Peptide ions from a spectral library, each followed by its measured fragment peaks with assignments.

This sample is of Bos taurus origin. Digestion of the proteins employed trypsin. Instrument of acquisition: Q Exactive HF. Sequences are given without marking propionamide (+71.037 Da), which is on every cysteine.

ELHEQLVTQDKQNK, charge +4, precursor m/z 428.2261
#1 431.225 = 100 (y(7)++)
#2 619.282 = 81 (b(5)-H2O)
#3 129.102 = 62 (y(1)-H2O)
#4 480.760 = 51 (y(8)++)
#5 371.199 = 38
#6 498.271 = 35
#7 335.171 = 32
#8 491.223 = 32 (b(4)-H2O)
#9 508.252 = 32 (LHEQ internal)
#10 632.337 = 31 (y(5))
#11 362.183 = 29 (b(3)-H2O)
#12 372.188 = 29 (y(3)-NH3)
#13 147.113 = 21 (y(1))
#14 614.326 = 19 (y(5)-H2O)
#15 732.369 = 19 (b(6)-H2O)
#16 230.113 = 17 (TQ internal)
#17 344.174 = 16
#18 601.271 = 15
#19 119.082 = 15
#20 700.382 = 15
#21 861.445 = 15 (y(7))
#22 130.086 = 15 (y(1)-NH3)
#23 175.119 = 14
#24 404.700 = 14
#25 504.262 = 14
#26 136.075 = 13
#27 760.398 = 13 (y(6))
#28 120.081 = 13
#29 197.128 = 12
#30 533.273 = 12
#31 173.128 = 12 (VT-CO internal)
#32 697.328 = 12
#33 201.123 = 11 (VT internal)
#34 396.713 = 11
#35 422.714 = 11 (y(7)-NH3++)
#36 471.753 = 10 (y(8)-H2O++)
#37 615.310 = 10 (y(5)-NH3)
#38 715.339 = 10
#39 422.220 = 10 (y(7)-H2O++)
#40 185.164 = 10
#41 418.725 = 10
#42 637.291 = 10 (b(5))
#43 226.119 = 10
#44 159.076 = 10
#45 127.087 = 10
#46 473.243 = 10
#47 743.371 = 9 (y(6)-NH3)
#48 389.213 = 9 (y(3))
#49 278.629 = 9
#50 131.081 = 9 (y(2)++)
#51 550.332 = 9
#52 676.853 = 9
#53 733.359 = 9 (b(6)-NH3)
#54 517.306 = 9 (y(4))
#55 296.148 = 8
#56 301.140 = 8
#57 485.257 = 8
#58 261.155 = 8 (y(2))
#59 195.076 = 8
#60 155.081 = 8
#61 128.106 = 8
#62 400.266 = 8
#63 380.700 = 7 (y(6)++)
#64 463.227 = 7
Posterior probability: 99%

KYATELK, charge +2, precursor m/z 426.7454
#1 84.081 = 100 (K-NH3 immonium)
#2 129.102 = 71 (y(1)-H2O)
#3 104.053 = 32
#4 147.113 = 23 (y(1))
#5 369.722 = 22
#6 724.383 = 20 (y(6))
#7 86.097 = 19 (L/I immonium)
#8 260.198 = 16 (y(2))
#9 175.119 = 16
#10 70.066 = 16
#11 130.087 = 14 (y(1)-NH3)
#12 418.234 = 13 (parent-NH3++)
#13 561.324 = 13 (y(5))
#14 72.081 = 12
#15 239.151 = 11
#16 596.353 = 11
#17 136.076 = 9 (Y immonium)
#18 101.071 = 8
#19 84.045 = 8 (E-H2O immonium)
#20 312.184 = 7
#21 721.333 = 7
#22 110.072 = 7
#23 74.061 = 6 (T immonium)
#24 536.254 = 6
#25 101.108 = 6 (a(1))
#26 247.145 = 5
#27 417.740 = 5 (parent-H2O++)
#28 386.654 = 5
#29 112.087 = 5
#30 256.177 = 4
#31 229.155 = 4
#32 275.141 = 4 (b(2)-NH3)
#33 212.961 = 4
#34 235.108 = 4
#35 490.290 = 4 (y(4))
#36 87.056 = 4
#37 102.055 = 4 (E immonium)
#38 104.045 = 3
#39 249.127 = 3
#40 189.069 = 3
#41 302.134 = 3 (ATE internal)
#42 435.202 = 3
#43 88.040 = 3
#44 363.207 = 3 (b(3))
#45 323.653 = 3
#46 576.269 = 3 (b(5)-NH3)
#47 679.276 = 3
#48 60.045 = 3
#49 440.264 = 3
#50 129.114 = 3
#51 284.124 = 3 (ATE-H2O internal)
#52 593.300 = 3 (b(5))
#53 127.087 = 2
#54 159.078 = 2
#55 120.082 = 2
#56 115.087 = 2
#57 102.092 = 2
#58 647.287 = 2
#59 287.137 = 2
#60 218.150 = 2
#61 347.169 = 2
#62 141.066 = 2
#63 131.082 = 2
#64 664.313 = 2
Posterior probability: 99%